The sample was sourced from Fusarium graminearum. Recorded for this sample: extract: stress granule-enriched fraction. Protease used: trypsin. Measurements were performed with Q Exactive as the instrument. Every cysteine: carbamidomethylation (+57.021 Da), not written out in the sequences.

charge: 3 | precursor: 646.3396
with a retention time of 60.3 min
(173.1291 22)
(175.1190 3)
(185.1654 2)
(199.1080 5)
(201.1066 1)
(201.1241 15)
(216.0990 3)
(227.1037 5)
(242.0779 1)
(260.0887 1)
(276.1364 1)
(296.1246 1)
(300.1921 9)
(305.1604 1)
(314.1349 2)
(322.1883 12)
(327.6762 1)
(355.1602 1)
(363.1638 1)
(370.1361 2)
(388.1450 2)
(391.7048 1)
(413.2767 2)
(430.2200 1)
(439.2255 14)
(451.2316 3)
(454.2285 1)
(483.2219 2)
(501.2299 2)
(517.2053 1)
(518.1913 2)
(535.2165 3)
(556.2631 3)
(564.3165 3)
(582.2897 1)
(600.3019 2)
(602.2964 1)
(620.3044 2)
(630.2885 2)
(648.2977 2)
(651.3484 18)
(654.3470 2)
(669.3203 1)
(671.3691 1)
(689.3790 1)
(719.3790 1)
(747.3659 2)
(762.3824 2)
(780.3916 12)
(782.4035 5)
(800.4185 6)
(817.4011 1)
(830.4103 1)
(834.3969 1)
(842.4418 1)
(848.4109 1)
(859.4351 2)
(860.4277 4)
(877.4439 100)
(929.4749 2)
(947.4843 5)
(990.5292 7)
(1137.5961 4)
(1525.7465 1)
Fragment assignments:
173.1291  a2
175.1190  y1
199.1080  internal-PE-CO
201.1241  b2
216.0990  internal-SQ
227.1037  internal-PE
242.0779  internal-N(deam)GS-H2O
260.0887  internal-N(deam)GS
276.1364  internal-QF
296.1246  internal-PES-H2O
300.1921  b3
305.1604  y2-NH3
314.1349  internal-PES
322.1883  y2
388.1450  internal-N(deam)GSQ
413.2767  b4
430.2200  y7-H2O 2+
439.2255  y7 2+
451.2316  y3
556.2631  internal-PESLE
564.3165  y4
651.3484  y5
654.3470  b7-H2O
762.3824  y6-H2O
780.3916  y6
782.4035  b8-H2O
800.4185  b8
859.4351  y7-H2O
877.4439  y7
929.4749  b9-H2O
947.4843  b9
990.5292  y8
1137.5961  y9
Best hit: TVVLN(deam)GSQFLPESLEFR
Probability correct: 0.95
Modifications: deamidation on N5; Elemental formula: C88H137N21O28; Precursor mass error: +1.4 ppm; Intensity explained: 85%; Cleavages seen: 12 of 16; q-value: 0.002; Source protein: Vacuolar protein sorting-associated protein 74 (FUG_LOCUS356339, A0A4U9FDY5); Position in protein: 291-307; Measured neutral mass: 1935.997 Da; Residues the ladder does not order: T1-V2, N5-Q8